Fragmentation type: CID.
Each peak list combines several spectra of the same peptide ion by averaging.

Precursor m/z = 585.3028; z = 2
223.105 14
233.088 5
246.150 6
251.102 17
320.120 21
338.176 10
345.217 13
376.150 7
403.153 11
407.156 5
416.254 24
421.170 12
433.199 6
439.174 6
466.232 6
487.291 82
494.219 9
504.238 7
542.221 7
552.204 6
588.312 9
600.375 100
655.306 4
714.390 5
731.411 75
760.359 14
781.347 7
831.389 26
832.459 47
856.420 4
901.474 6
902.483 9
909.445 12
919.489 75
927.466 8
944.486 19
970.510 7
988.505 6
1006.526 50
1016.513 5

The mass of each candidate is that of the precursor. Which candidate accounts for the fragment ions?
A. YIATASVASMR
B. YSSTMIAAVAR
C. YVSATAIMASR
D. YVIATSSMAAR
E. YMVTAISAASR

Answer: B
Matched b and y ions stand at 1 for A, 11 for B, 1 for C, 2 for D and 1 for E.

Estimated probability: 99%
Interpreted peaks:
y2 246.15
y3 345.22
y4 416.25
y5 487.29
y6 600.38
y7 731.41
y8 832.46
y9 919.49
y10 1006.53
b2 251.10
b4 439.17
y7-17 714.39
y9-18 901.47
y9-17 902.48
y10-18 988.51
b2-18 233.09
b3-18 320.12
b4-18 421.17
b5-18 552.20
a2 223.11
int SSTM 407.16
int STMI 433.20